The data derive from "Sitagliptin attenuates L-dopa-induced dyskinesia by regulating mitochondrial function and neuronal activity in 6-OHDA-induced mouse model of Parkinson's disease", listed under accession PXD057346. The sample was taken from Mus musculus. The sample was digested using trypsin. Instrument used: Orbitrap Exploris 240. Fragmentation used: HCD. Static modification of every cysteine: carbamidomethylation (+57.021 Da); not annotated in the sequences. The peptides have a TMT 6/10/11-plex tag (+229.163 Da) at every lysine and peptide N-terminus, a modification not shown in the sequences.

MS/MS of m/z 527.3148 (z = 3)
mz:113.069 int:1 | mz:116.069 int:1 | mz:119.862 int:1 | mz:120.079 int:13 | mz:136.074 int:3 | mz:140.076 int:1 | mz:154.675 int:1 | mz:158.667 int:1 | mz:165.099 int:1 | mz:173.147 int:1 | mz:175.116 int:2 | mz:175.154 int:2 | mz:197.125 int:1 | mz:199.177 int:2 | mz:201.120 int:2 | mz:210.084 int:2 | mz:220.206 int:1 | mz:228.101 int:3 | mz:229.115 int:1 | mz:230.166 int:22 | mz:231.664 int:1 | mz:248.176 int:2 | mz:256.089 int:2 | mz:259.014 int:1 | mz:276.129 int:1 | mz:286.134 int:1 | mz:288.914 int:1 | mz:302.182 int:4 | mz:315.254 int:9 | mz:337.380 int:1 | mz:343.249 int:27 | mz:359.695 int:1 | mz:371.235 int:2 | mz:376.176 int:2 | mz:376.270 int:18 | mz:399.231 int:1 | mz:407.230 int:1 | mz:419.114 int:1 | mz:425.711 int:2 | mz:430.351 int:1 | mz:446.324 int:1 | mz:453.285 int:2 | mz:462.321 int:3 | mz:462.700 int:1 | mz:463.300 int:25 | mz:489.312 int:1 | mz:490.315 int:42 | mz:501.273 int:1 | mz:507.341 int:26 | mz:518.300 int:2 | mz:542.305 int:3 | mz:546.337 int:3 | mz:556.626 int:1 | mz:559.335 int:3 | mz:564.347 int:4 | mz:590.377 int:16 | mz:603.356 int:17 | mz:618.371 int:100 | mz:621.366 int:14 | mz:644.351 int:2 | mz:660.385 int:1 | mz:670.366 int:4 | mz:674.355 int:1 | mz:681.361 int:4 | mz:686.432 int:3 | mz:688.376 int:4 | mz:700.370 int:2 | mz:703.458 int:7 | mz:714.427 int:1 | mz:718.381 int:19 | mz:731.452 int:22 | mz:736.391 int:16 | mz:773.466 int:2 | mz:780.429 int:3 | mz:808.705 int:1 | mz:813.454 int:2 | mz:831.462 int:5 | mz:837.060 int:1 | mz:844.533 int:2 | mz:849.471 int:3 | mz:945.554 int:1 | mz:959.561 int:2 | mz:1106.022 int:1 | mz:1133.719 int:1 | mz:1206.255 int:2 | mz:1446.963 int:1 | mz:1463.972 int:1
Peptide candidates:
- IFQILDGTSK, probability 0.99
Intensity explained: 77%
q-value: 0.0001
Residues the ladder does not order: none
Annotated peaks: 120.079 = immonium F; 201.120 = int(LD-CO); 229.115 = int(LD); 230.166 = intact tag; 276.129 = int(FQ); 286.134 = int(LDG); 302.182 = y4-H2O 2+; 315.254 = a1; 343.249 = b1; 359.695 = y5-H2O 2+; 376.270 = y1; 462.321 = a2; 463.300 = y2; 490.315 = b2; 546.337 = y3-H2O; 564.347 = y3; 590.377 = a3; 603.356 = y4-H2O; 618.371 = b3; 621.366 = y4; 703.458 = a4; 714.427 = b4-NH3; 718.381 = y5-H2O; 731.452 = b4; 736.391 = y5; 831.462 = y6-H2O; 844.533 = b5; 849.471 = y6; 959.561 = b6